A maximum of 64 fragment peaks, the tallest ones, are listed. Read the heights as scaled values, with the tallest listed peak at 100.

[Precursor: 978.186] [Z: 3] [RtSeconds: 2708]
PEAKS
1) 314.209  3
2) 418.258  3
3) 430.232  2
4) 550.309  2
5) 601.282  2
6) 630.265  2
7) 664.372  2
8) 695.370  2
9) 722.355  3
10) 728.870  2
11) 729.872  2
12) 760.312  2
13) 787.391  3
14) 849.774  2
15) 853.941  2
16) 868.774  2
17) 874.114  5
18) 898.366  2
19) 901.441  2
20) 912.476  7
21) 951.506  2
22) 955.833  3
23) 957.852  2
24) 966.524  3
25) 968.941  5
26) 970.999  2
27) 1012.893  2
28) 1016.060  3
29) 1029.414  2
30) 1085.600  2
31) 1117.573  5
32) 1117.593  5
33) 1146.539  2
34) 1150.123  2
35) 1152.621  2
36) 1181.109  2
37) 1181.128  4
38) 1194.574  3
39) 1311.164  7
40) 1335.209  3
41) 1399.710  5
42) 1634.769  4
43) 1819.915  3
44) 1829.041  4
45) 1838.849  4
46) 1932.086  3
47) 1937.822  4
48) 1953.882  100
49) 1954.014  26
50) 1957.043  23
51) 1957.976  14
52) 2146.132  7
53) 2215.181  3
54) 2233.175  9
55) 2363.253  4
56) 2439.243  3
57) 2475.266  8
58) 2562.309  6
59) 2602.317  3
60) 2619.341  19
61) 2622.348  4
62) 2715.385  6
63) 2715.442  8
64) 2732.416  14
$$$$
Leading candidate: TVIGSNGASDTTNGILVLSDTNKAM[Oxidation]VLPK (highly likely, 90%)
Mods: oxidation on M25
Formula: C124H214N34O45S
Intensity explained: 24%
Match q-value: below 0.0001
Order not shown by the fragments: T1-V2, N13-K29
Identified fragments:
* 314.209 = b3
* 787.391 = b9
* 1016.060 = y19 2+
* 1152.621 = y22 2+
* 1181.128 = y23 2+
* 1829.041 = y17
* 2146.132 = y20
* 2215.181 = y21-H2O
* 2233.175 = y21
* 2475.266 = y24
* 2562.309 = y25
* 2602.317 = y26-NH3
* 2619.341 = y26
* 2715.385 = y27-NH3
* 2732.416 = y27

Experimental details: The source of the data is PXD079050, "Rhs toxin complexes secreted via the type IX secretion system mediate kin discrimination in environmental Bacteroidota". Organism(s): Chryseobacterium nematophagum. Recorded for this sample: material: culture supernatant (secreted proteins); genotype: wild type; time: overnight culture; extract: TCA precipitation. For digestion, trypsin was used. For these measurements the instrument was timsTOF HT.